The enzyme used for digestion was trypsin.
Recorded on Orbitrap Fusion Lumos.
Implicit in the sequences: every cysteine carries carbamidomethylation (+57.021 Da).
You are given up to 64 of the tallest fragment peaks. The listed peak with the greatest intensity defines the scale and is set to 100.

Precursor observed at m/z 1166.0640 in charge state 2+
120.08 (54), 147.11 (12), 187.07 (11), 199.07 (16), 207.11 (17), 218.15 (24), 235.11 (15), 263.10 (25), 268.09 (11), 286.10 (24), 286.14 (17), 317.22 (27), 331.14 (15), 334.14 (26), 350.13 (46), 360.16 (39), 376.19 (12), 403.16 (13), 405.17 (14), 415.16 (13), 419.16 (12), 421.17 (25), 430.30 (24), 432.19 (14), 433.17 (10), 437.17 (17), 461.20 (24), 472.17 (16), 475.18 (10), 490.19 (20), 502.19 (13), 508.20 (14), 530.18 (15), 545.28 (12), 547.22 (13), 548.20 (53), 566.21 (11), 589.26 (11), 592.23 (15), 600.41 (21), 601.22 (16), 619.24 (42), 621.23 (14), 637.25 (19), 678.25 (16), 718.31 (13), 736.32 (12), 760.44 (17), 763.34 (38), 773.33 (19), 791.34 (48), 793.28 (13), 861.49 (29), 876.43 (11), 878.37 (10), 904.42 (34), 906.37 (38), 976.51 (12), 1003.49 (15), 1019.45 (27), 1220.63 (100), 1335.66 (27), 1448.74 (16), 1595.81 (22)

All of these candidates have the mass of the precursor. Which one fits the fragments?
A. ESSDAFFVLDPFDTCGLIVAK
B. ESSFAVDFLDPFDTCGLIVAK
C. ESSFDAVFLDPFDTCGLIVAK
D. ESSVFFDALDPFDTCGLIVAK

Option C, ESSFDAVFLDPFDTCGLIVAK. Matched b and y ions per candidate: 12 for A, 13 for B, 15 for C and 11 for D.

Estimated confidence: near certain, 99%
What each peak is:
m/z 120.08: imm F
m/z 147.11: y1
m/z 187.07: internal DA
m/z 199.07: b2-H2O
m/z 207.11: internal SF-CO
m/z 218.15: y2
m/z 235.11: internal SF
m/z 263.10: internal FD
m/z 286.10: b3-H2O
m/z 286.14: internal DAV
m/z 317.22: y3
m/z 331.14: internal CGL
m/z 334.14: internal FDA
m/z 350.13: internal SFD
m/z 360.16: internal DPF
m/z 376.19: internal FLD
m/z 421.17: internal SFDA
m/z 430.30: y4
m/z 432.19: internal TCGL
m/z 433.17: b4-H2O
m/z 437.17: internal SSFD
m/z 461.20: internal PFDT
m/z 548.20: b5-H2O
m/z 566.21: b5
m/z 600.41: y6
m/z 619.24: b6-H2O
m/z 621.23: internal PFDTC
m/z 637.25: b6
m/z 678.25: internal PFDTCG
m/z 718.31: b7-H2O
m/z 736.32: b7
m/z 760.44: y7
m/z 861.49: y8
m/z 976.51: y9
m/z 1220.63: y11
m/z 1335.66: y12
m/z 1448.74: y13
m/z 1595.81: y14